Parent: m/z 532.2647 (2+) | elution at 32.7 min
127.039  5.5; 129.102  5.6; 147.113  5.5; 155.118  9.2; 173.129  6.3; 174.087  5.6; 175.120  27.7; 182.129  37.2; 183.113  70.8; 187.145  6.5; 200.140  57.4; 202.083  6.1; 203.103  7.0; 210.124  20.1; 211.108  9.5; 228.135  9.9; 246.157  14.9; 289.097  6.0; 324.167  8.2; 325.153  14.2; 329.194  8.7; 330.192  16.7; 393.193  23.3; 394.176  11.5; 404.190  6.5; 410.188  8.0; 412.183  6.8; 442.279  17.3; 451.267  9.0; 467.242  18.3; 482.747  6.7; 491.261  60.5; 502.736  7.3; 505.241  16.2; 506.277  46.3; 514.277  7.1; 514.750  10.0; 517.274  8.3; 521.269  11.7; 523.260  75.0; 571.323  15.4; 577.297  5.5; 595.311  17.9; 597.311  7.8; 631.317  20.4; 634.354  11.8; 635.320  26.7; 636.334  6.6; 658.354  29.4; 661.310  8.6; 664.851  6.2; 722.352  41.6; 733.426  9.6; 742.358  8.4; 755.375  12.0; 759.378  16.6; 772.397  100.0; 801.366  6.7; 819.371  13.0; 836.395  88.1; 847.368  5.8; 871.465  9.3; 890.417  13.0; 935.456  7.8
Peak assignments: 174.09 (internal NS-CO), 175.12 (y(1)), 200.14 (a(2)), 202.08 (internal NS), 210.12 (b(2)-H2O), 211.11 (b(2)-NH3), 228.14 (b(2)), 246.16 (y(2)), 324.17 (b(3)-H2O), 325.15 (b(3)-NH3), 329.19 (y(3)-CH4SO), 393.19 (y(3)), 410.19 (y(7)-NH3++), 412.18 (b(4)-NH3), 442.28 (y(4)-CH4SO), 506.28 (y(4)), 523.26 (prec-H2O++), 571.32 (y(5)-CH4SO), 635.32 (y(5)), 658.35 (y(6)-CH4SO), 722.35 (y(6)), 772.40 (y(7)-CH4SO), 819.37 (y(7)-NH3), 836.40 (y(7)), 871.47 (y(8)-CH4SO), 935.46 (y(8))
Best hit: QVNSELM(+15.99)AR
Confidence: very high
Formula: C42H74N14O16S; Bond coverage: 8 of 8; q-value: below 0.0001; From protein: Probable multifunctional mycocerosic acid synthase membrane-associated Mas (mas, I6Y231); Position in protein: 670-678; Protein's organism: Mycobacterium tuberculosis; Neutral mass: 1062.515 Da; Stretches of unproven order: none

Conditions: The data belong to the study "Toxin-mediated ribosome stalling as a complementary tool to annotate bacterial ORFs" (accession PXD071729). Sample source (organism): Mycobacterium tuberculosis H37Rv. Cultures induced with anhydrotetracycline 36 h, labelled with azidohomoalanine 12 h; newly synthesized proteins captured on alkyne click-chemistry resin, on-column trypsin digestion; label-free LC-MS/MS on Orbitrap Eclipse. Digestion was done with trypsin. The mass spectrometer was Orbitrap Eclipse.